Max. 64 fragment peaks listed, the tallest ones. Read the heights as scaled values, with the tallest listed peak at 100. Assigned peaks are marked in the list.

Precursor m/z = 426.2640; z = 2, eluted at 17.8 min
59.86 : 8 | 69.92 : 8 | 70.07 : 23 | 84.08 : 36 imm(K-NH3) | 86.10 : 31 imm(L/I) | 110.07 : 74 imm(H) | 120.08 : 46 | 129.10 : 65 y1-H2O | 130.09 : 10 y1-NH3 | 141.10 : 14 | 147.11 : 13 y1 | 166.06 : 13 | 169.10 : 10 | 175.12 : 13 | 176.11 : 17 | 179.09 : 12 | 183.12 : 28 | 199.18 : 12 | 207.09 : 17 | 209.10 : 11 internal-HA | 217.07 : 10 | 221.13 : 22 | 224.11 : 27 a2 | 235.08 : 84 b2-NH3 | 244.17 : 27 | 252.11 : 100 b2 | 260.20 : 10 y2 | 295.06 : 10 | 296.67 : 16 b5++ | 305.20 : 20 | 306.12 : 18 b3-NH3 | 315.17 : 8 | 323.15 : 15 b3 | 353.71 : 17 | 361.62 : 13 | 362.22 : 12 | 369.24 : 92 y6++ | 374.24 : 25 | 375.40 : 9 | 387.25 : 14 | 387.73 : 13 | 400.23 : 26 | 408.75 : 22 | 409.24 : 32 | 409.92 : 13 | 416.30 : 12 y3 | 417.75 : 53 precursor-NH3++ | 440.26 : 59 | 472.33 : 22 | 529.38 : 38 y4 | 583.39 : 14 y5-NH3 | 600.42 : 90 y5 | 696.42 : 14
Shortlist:
- NHAIRIK	99%
Modifications: none | Chemical formula: C37H66N14O9 | Calculated monoisotopic mass: 850.5137 Da | Precursor mass error: -0.3 ppm | Protein match: Cold shock domain-containing protein E1 (Csde1, Q91W50) | Protein positions: 405-411 | Taxon: Mus musculus | Measured neutral mass: 850.513 Da | Order taken from the database: none

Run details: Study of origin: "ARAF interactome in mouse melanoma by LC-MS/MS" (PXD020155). The biological source of the sample is Mus musculus. Sample details: strain: NRAS-mutated mouse melanoma cells; material: cultured melanoma cells; medium: HAM F-12 with 10% fetal bovine serum; extract: anti-ARAF immunoprecipitation, on-bead tryptic digest. Peptides were generated by digestion with trypsin. Instrument = Q Exactive HF-X; fragmentation = HCD.